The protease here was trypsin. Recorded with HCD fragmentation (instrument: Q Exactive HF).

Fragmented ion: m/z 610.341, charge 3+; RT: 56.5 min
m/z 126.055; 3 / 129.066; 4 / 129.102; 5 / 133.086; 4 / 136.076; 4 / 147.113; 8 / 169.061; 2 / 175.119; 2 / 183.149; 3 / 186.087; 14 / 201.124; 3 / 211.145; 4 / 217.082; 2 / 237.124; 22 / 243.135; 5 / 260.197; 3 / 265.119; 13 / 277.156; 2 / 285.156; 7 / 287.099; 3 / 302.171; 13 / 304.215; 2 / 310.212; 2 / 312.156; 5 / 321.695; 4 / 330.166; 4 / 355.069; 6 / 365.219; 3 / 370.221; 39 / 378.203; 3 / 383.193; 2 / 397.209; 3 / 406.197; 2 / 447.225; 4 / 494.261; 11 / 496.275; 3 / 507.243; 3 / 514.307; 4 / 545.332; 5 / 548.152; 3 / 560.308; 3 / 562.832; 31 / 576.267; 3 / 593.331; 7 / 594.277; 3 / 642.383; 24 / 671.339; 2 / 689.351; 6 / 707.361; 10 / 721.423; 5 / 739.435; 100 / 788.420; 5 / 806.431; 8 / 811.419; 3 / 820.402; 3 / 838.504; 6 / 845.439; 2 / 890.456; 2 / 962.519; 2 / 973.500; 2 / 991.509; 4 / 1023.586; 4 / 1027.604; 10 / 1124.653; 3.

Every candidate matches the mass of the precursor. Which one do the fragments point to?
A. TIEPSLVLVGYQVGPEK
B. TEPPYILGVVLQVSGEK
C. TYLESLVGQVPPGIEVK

TYLESLVGQVPPGIEVK, labeled C. Ion types: b and y; matched: 1 for A, 1 for B and 15 for C.

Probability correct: 99%
Assigned peaks: 147.113 [y1], 545.332 [y5], 642.383 [y6], 321.695 [y6^2], 739.435 [y7], 370.221 [y7^2], 838.504 [y8], 1023.586 [y10], 265.119 [b2], 378.203 [b3], 507.243 [b4], 594.277 [b5], 707.361 [b6], 806.431 [b7], 991.509 [b9], 129.102 [y1-H2O], 721.423 [y7-H2O], 576.267 [b5-H2O], 689.351 [b6-H2O], 788.420 [b7-H2O], 845.439 [b8-H2O], 973.500 [b9-H2O], 237.124 [a2], 186.087 [internal GQ], 201.124 [internal SL], 217.082 [internal ES], 243.135 [internal LE], 277.156 [internal YL], 285.156 [internal VGQ], 312.156 [internal LES-H2O], 330.166 [internal LES], 365.219 [internal PPGI], 397.209 [internal PGIE], 406.197 [internal YLE], 494.261 [internal PPGIE], 496.275 [internal PGIEV], 593.331 [internal PPGIEV], 136.076 [immonium Y]